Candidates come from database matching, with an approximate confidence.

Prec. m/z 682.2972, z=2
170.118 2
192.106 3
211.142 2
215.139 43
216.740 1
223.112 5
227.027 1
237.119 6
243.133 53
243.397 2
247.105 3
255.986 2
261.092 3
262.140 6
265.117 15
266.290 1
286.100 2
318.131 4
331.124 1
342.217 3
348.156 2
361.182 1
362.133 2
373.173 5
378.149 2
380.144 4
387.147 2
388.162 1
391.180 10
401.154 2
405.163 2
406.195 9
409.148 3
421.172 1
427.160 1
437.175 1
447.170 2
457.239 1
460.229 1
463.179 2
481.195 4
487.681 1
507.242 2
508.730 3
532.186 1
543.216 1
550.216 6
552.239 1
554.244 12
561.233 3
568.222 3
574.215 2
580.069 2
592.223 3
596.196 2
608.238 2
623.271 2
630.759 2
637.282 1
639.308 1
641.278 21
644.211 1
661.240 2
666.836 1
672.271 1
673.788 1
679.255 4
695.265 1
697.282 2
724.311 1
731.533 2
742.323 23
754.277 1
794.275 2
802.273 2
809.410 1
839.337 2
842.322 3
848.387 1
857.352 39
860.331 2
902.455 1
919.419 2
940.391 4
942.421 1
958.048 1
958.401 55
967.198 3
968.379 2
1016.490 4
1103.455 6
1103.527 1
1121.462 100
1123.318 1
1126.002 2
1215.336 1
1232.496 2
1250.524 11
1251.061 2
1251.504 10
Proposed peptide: LEYTDTSYEDK (confidence 99%)
Calculated monoisotopic mass: 1362.5827 Da
Mass error: -2.1 ppm
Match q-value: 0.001
Termini: one end was not made by the enzyme
Assignments: 1121.462 y9+ | 958.401 y8+ | 243.133 b2+ | 215.139 a2+ | 857.352 y7+ | 742.323 y6+ | 641.278 y5+ | 265.117 internal-YT | 554.244 y4+ | 391.180 y3+ | 406.195 b3+ | 1103.455 y9-H2O+ | 262.140 y2+ | 373.173 y3-H2O+ | 318.131 internal-TDT | 481.195 internal-YTDT | 380.144 internal-YTD | 940.391 y8-H2O+ | 561.233 y9++ | 247.105 internal-YT-H2O | 507.242 b4+ | 623.271 y5-H2O+ | 362.133 internal-YTD-H2O | 839.337 y7-H2O+ | 405.163 internal-TDTS | 1232.496 y10-H2O+ | 552.239 y9-H2O++ | 724.311 y6-H2O+ | 673.788 parent-NH3++

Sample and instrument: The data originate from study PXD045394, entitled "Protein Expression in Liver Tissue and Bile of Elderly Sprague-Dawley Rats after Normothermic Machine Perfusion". The sample material stems from Rattus norvegicus. The sample was digested using trypsin. The instrument used was impact II.